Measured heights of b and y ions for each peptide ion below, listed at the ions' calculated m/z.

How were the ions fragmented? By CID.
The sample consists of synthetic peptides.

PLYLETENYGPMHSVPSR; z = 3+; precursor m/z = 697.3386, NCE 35
211.144 8 b2+
262.151 1 y2+
273.156 1 y5++
359.204 8 y3+
374.207 12 b3+
407.205 1 y7++
455.732 12 y8++
458.272 3 y4+
484.243 9 y9++
487.292 7 b4+
545.304 8 y5+
565.774 5 y10++
616.334 11 b5+
622.796 11 y11++
682.363 10 y6+
687.317 8 y12++
717.382 2 b6+
737.841 27 y13++
773.356 5 b13++
802.362 42 y14++
816.872 2 b14++
846.424 3 b7+
858.904 40 y15++
866.406 4 b15++
910.456 4 y8+
940.436 100 y16++
958.448 3 b17++
960.467 1 b8+
967.478 4 y9+
996.978 14 y17++
1123.531 2 b9+
1130.541 2 y10+
1180.552 1 b10+
1244.584 1 y11+
1373.627 1 y12+
1474.674 1 y13+
1603.717 1 y14+

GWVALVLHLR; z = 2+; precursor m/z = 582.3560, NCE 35
175.119 6 y1+
244.108 48 b2+
288.203 15 y2+
319.211 2 y5++
343.176 33 b3+
411.271 21 y7++
414.214 27 b4+
425.262 60 y3+
460.806 62 y8++
495.300 29 b9++
527.298 35 b5+
538.346 87 y4+
626.366 32 b6+
637.414 95 y5+
739.450 21 b7+
750.498 57 y6+
821.536 100 y7+
876.509 16 b8+
920.604 30 y8+
989.593 12 b9+

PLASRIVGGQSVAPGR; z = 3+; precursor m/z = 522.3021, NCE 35
165.100 1 y3++
175.119 1 y1+
200.619 1 y4++
211.144 7 b2+
232.140 1 y2+
250.153 1 y5++
263.161 3 b5++
282.181 2 b3+
293.669 1 y6++
319.703 2 b6++
329.193 11 y3+
357.698 1 y7++
369.213 8 b4+
369.237 8 b7++
386.209 1 y8++
397.748 1 b8++
400.230 24 y4+
414.720 1 y9++
426.259 1 b9++
464.254 5 y10++
490.288 14 b10++
499.299 11 y5+
525.314 1 b5+
533.804 7 b11++
583.338 6 b12++
586.331 15 y6+
598.847 1 y12++
618.857 2 b13++
638.398 3 b6+
642.363 12 y13++
667.383 1 b14++
677.881 100 y14++
695.894 1 b15++
714.389 1 y7+
734.423 21 y15++
737.467 6 b7+
771.411 1 y8+
794.488 2 b8+
828.432 5 y9+
851.510 2 b9+
927.501 1 y10+
979.568 2 b10+
1040.585 1 y11+
1066.600 1 b11+
1165.669 1 b12+
1236.706 1 b13+

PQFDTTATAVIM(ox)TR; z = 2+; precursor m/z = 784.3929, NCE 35
226.119 13 b2+
276.167 8 y2+
373.187 20 b3+
404.223 8 y7++
423.202 31 y3+
488.214 57 b4+
490.266 2 y9++
536.286 72 y4+
589.262 13 b5+
598.303 1 y11++
635.354 60 y5+
690.309 20 b6+
706.392 54 y6+
735.867 7 y13++
761.346 33 b7+
807.439 79 y7+
862.394 11 b8+
878.476 58 y8+
933.431 16 b9+
979.524 46 y9+
1032.500 44 b10+
1080.572 55 y10+
1145.584 25 b11+
1195.599 43 y11+
1292.619 4 b12+
1342.667 100 y12+
1393.667 3 b13+
1470.726 1 y13+

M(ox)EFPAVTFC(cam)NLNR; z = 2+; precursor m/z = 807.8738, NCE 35
277.085 8 b2+
289.162 2 y2+
402.246 1 y3+
412.198 1 y6++
424.154 40 b3+
462.721 1 y7++
512.256 1 y8++
516.289 5 y4+
521.206 1 b4+
547.774 1 y9++
592.244 5 b5+
596.301 8 y10++
669.835 23 y11++
676.320 11 y5+
691.312 24 b6+
734.356 1 y12++
792.360 7 b7+
823.388 14 y6+
924.436 51 y7+
939.428 5 b8+
1023.504 13 y8+
1094.541 4 y9+
1099.459 3 b9+
1191.594 100 y10+
1213.502 1 b10+
1326.586 3 b11+
1338.662 9 y11+
1440.629 2 b12+
1467.705 1 y12+

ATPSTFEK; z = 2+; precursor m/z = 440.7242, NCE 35
147.113 1 y1+
173.092 10 b2+
270.145 1 b3+
276.155 1 y2+
354.682 100 y6++
357.177 1 b4+
405.206 1 y7++
423.224 2 y3+
458.225 1 b5+
524.271 1 y4+
605.293 1 b6+
611.304 1 y5+
708.356 43 y6+
734.336 1 b7+
809.404 1 y7+

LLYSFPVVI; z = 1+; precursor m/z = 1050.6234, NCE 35
330.239 6 y3+
390.239 5 b3+
427.292 49 y4+
477.271 8 b4+
574.360 10 y5+
624.339 18 b5+
661.392 5 y6+
721.392 3 b6+
820.460 12 b7+
824.455 6 y7+
919.529 100 b8+
937.539 32 y8+

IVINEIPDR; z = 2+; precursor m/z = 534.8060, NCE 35
175.119 2 y1+
213.160 34 b2+
290.146 1 y2+
326.244 9 b3+
372.188 1 y6++
387.199 81 y3+
428.730 45 y7++
440.287 5 b4+
478.264 2 y8++
500.283 41 y4+
569.329 23 b5+
629.325 21 y5+
682.413 33 b6+
743.368 51 y6+
779.466 1 b7+
856.452 100 y7+
894.493 1 b8+
955.521 3 y8+

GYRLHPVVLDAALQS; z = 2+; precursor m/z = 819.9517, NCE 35
234.108 1 y2+
347.193 4 y3+
377.193 3 b3+
412.232 2 b7++
418.230 2 y4+
461.767 6 b8++
489.267 5 y5+
490.277 5 b4+
518.309 5 b9++
575.317 3 y11++
575.822 23 b10++
604.294 3 y6+
611.341 42 b11++
627.336 55 b5+
646.859 100 b12++
703.401 66 b13++
709.909 3 y13++
717.378 14 y7+
724.389 4 b6+
767.430 93 b14++
791.441 43 y14++
823.457 3 b7+
915.515 2 y9+
922.526 28 b8+
1012.567 20 y10+
1035.610 22 b9+
1149.626 4 y11+
1150.637 30 b10+
1221.674 10 b11+
1262.710 2 y12+
1292.711 15 b12+
1405.795 21 b13+

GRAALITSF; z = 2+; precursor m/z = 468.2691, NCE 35
166.086 26 y1+
178.606 1 b4++
214.130 1 b2+
235.148 5 b5++
253.118 51 y2+
285.167 1 b3+
342.214 3 b7++
354.166 63 y3+
356.204 6 b4+
385.730 30 b8++
467.250 1 y4+
469.288 1 b5+
580.334 3 y5+
582.372 100 b6+
651.371 1 y6+
683.420 65 b7+
722.408 1 y7+
770.452 56 b8+

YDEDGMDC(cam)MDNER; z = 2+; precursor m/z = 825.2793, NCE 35
279.098 10 b2+
304.162 8 y2+
408.140 10 b3+
418.204 24 y3+
470.168 1 y7++
523.167 19 b4+
533.231 34 y4+
564.199 5 y9++
580.189 5 b5+
621.713 1 y10++
664.272 27 y5+
686.234 30 y11++
711.229 16 b6+
743.748 8 y12++
939.329 100 y7+
986.287 8 b8+
1070.370 16 y8+
1117.327 11 b9+
1127.391 69 y9+
1232.354 16 b10+
1242.418 33 y10+
1346.397 3 b11+
1371.461 5 y11+
1475.440 5 b12+
1486.488 2 y12+

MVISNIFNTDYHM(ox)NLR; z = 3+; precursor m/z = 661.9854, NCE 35
231.116 12 b2+
275.144 1 y4++
288.203 1 y2+
343.674 1 y5++
344.200 4 b3+
402.246 1 y3+
425.205 3 y6++
431.232 2 b4+
482.719 2 y7++
533.243 4 y8++
545.275 3 b5+
549.281 3 y4+
590.264 4 y9++
686.340 1 y5+
718.337 1 b12++
720.340 9 y11++
777.362 12 y12++
805.428 1 b7+
820.878 55 y13++
849.404 2 y6+
877.420 100 y14++
905.419 1 b15++
919.471 1 b8+
926.954 11 y15++
964.431 2 y7+
1020.518 1 b9+
1065.478 1 y8+
1135.545 1 b10+
1179.521 1 y9+
1298.609 1 b11+
1326.590 1 y10+